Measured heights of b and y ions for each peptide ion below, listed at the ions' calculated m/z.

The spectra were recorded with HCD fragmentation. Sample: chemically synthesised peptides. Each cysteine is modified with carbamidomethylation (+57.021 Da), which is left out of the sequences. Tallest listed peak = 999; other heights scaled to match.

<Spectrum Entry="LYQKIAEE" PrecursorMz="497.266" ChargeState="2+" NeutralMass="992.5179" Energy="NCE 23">
<mz>148.06 277.10 277.15 348.14 359.19 405.21 423.74 440.72 461.22 533.31 589.32 646.39 717.38 846.47 880.44</mz>
<rel_int>190 50 370 30 30 70 40 170 20 50 170 60 999 180 380</rel_int>
<label>"y1" "y2" "b2" "y3" "y6++" "b3" "b7++" "y7++" "y4" "b4" "y5" "b5" "y6" "b7" "y7"</label>
</Spectrum>

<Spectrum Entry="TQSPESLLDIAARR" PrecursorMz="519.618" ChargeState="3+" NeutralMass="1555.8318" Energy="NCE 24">
<mz>230.11 293.69 317.15 507.81 572.33 586.38 620.85 664.37 728.40</mz>
<rel_int>250 10 60 20 10 20 370 999 20</rel_int>
<label>"b2" "y5++" "b3" "y9++" "y10++" "y5" "y11++" "y12++" "y13++"</label>
</Spectrum>

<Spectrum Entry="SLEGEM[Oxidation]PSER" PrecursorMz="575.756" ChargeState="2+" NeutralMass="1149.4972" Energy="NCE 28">
<mz>175.12 201.12 304.16 318.14 330.17 382.67 387.19 391.19 411.18 475.70 488.25 516.23 532.24 635.28 663.27 764.32 821.35 950.39</mz>
<rel_int>60 769 30 50 140 20 30 30 30 280 989 40 80 320 50 140 939 999</rel_int>
<label>"y1" "b2" "y2" "y5++" "b3" "y6++" "b4" "y3" "y7++" "y8++" "y4" "b5" "y9++" "y5" "b6" "y6" "y7" "y8"</label>
</Spectrum>

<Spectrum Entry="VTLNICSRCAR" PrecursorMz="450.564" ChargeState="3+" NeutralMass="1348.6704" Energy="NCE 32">
<mz>175.12 201.12 325.16 405.18 406.19 461.72 518.74 575.28 625.81</mz>
<rel_int>100 180 10 50 30 120 460 999 949</rel_int>
<label>"y1" "b2" "y5++" "y6++" "y3" "y7++" "y8++" "y9++" "y10++"</label>
</Spectrum>

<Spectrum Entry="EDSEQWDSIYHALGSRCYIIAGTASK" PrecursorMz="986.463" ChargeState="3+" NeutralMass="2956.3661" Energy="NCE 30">
<mz>147.11 234.14 245.08 305.18 332.11 406.23 461.15 463.25 534.29 589.21 620.33 647.37 663.85 692.36 748.90 760.46 775.29 784.42 852.95 934.48 991.02 1034.54 1083.55 1092.05 1185.09 1212.55 1249.12 1313.64 1326.68 1357.16 1383.70 1496.79 1567.83</mz>
<rel_int>300 519 210 300 210 140 240 400 509 210 60 240 40 320 280 40 60 500 609 679 230 889 340 999 999 110 310 60 60 100 70 60 110</rel_int>
<label>"y1" "y2" "b2" "y3" "b3" "y4" "b4" "y5" "y6" "b5" "y11++" "y7" "y12++" "y13++" "y14++" "y8" "b6" "y15++" "y16++" "y17++" "y18++" "y19++" "y10" "y20++" "y21++" "b20++" "y22++" "y23++" "y12" "y24++" "y13" "y14" "y15"</label>
</Spectrum>

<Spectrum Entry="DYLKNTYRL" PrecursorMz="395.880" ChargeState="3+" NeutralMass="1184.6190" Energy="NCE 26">
<mz>132.10 279.10 288.20 397.73 451.27 454.27 535.80 552.31 666.36 794.45</mz>
<rel_int>320 179 192 628 282 551 154 269 999 115</rel_int>
<label>"y1" "b2" "y2" "y6++" "y3" "y7++" "y8++" "y4" "y5" "y6"</label>
</Spectrum>

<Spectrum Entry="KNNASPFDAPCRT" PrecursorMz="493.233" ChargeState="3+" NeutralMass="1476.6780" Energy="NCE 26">
<mz>120.07 243.15 258.13 267.13 276.17 302.65 306.66 357.19 360.16 380.19 428.23 436.20 437.71 473.22 482.22 515.26 533.25 604.29 612.31 719.31 759.38 866.38 874.41 945.44 963.44</mz>
<rel_int>10 10 30 549 20 120 70 20 290 10 90 100 80 70 150 509 999 250 40 380 50 60 200 60 20</rel_int>
<label>"y1" "b2" "b5++" "y4++" "y2" "y5++" "b6++" "b3" "y6++" "b7++" "b4" "y3" "b8++" "b9++" "y8++" "b5" "y4" "y5" "b6" "y6" "b7" "y7" "b8" "b9" "y8"</label>
</Spectrum>